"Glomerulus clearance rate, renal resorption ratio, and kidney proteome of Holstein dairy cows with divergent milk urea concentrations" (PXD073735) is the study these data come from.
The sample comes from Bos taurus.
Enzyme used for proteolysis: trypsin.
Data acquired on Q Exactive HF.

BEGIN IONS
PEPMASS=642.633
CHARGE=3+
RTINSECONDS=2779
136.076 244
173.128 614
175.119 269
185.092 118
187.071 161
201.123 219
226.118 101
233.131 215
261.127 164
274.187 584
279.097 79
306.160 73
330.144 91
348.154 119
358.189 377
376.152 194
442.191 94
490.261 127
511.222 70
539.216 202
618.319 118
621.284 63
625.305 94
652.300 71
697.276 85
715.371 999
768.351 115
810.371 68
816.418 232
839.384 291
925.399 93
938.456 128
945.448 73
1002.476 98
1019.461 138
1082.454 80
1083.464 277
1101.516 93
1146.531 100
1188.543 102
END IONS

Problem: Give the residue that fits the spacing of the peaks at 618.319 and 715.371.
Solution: Gap of 97.052 observed, consistent with residue mass 97.053 for proline (P).

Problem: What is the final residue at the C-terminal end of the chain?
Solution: The residue is arginine (R).

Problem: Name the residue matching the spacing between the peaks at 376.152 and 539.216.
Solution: The gap equals 163.064 and corresponds to tyrosine (Y), which has a residue mass of 163.063.

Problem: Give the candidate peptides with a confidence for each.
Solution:
- M[Oxidation]LDYLQGSGETPQTDVR [firm, 99%]

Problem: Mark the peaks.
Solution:
- y6, 715.371
- y2, 274.187
- y6++, 358.189
- y1, 175.119
- immonium Y, 136.076
- y7, 816.418
- a2, 233.131
- b4, 539.216
- b3, 376.152
- b2, 261.127
- int. GE, 187.071
- y4, 490.261
- a3, 348.154
- y5, 618.319
- int. PQ, 226.118
- y11, 1146.531
- y9, 1002.476
- int. PQTD, 442.191
- int. DY, 279.097
- b5, 652.300
- a4, 511.222

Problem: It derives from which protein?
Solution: Neutral alpha-glucosidase AB (GANAB, F1N6Y1), residues 360 to 376.

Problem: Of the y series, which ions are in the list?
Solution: y1, y2, y4, y5, y6, y7, y9 and y11.

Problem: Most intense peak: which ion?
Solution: For m/z 715.371, the assignment is y6: the last 6 residues (PQTDVR), charge 1+.

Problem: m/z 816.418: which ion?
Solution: The annotation at m/z 816.418 is y7, which stands for the last 7 residues (TPQTDVR), charge 1+.